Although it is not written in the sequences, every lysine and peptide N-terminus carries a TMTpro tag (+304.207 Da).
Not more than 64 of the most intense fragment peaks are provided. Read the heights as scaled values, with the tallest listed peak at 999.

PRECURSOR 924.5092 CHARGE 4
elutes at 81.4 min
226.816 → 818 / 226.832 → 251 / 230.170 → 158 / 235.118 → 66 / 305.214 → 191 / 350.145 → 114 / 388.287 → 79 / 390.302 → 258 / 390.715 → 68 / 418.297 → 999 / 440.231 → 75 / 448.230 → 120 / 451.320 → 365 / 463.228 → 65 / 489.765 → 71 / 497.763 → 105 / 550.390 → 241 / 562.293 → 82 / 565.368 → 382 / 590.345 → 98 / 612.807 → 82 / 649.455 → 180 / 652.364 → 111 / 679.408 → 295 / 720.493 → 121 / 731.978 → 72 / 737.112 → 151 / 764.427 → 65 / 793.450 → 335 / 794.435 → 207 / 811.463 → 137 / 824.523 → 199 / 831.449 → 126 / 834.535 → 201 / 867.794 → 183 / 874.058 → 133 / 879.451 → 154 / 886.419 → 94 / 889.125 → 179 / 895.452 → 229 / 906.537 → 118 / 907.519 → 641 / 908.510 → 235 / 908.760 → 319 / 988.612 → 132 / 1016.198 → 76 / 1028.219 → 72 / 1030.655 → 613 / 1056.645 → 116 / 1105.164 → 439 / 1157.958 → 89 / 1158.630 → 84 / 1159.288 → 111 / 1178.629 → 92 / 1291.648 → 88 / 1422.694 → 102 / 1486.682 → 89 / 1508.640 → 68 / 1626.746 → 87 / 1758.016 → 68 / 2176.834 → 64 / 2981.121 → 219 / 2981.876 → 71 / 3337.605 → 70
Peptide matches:
- M[Oxidation]SLQDVETMMPHDLVNAKPVNAVVK (0.99)
Formula: C143[13C]21H275N35[15N]6O47S3 | Theoretical neutral mass: 3694.0078 Da | Explained intensity: 41% | Backbone bonds with an ion: 13 of 24 | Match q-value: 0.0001 | Precursor neutral mass: 3694.008 Da | Order taken from the database: M1-L3, Q4-D5, V6-M10, H12-L14, N16-A17, P19-V20
Fragment assignments: y7 = 1030.655, y15++ = 1105.164, y1 = 451.320, precursor-CH4SO++++ M+1 = 908.760, y2 = 550.390, precursor-CH4SO++++ = 908.510, b5 = 895.452, y5 = 834.535, y10++ = 824.523, tag ion = 305.214, y3 = 649.455, b18+++ = 889.125, y15+++ = 737.112, y11++ = 874.058, b5-CH4SO = 831.449, y4 = 720.493, y14++ = 1056.645, internal PHD = 350.145, b3 = 652.364, b10-CH4SO = 1422.694, b10 = 1486.682, b9-CH4SO = 1291.648, internal PHDLV = 562.293, b22+++ = 1016.198, y8++ = 731.978, internal PHDL = 463.228

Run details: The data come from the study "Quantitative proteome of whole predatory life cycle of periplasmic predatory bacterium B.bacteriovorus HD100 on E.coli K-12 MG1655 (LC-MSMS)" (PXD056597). Species: Bdellovibrio bacteriovorus HD100. Experimental condition: strain: HD100 and K-12 MG1655; material: cell pellet; genotype: wild type; medium: Ca/HEPES buffer. Digest: trypsin. Acquisition was done on Orbitrap Fusion Lumos.